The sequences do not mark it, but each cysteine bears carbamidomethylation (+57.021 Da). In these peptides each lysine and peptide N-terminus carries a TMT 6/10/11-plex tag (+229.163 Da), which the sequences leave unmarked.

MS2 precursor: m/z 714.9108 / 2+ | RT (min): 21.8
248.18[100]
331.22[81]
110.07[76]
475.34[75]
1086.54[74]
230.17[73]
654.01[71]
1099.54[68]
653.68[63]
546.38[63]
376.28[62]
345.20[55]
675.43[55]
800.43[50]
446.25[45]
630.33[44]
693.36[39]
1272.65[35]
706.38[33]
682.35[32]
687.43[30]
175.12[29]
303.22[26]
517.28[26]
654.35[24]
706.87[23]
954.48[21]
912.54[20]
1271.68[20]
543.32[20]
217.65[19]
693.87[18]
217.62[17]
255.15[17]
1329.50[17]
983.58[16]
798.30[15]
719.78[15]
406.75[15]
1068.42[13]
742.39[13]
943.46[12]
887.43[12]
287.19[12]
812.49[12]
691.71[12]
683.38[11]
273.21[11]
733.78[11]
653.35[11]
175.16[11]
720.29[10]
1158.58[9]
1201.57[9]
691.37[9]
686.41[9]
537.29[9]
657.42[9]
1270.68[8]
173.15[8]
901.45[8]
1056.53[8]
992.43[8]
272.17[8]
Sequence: TDAPQPDVK [99%]
PTMs: only the fixed ones; Precursor error: +3.1 ppm; Backbone bonds with an ion: 6 of 8; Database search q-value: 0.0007; Protein's organism: Rattus norvegicus; Order not fixed by the main ion series: P4-Q5, P6-D7
Ion assignments:
| m/z | ion |
|---|---|
| 230.17 | whole tag |
| 303.22 | a1 |
| 331.22 | b1 |
| 376.28 | y1 |
| 446.25 | b2 |
| 475.34 | y2 |
| 517.28 | b3 |
| 687.43 | y4 |
| 742.39 | b5 |
| 912.54 | y6 |
| 954.48 | b7 |

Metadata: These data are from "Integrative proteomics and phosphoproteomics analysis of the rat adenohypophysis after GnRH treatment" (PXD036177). Species: Rattus norvegicus. Sample details: material: adenohypophysis; multiplexed conditions: negative control and GnRH (gonadorelin) treated. Protease used: trypsin. Acquisition: HCD on Q Exactive HF.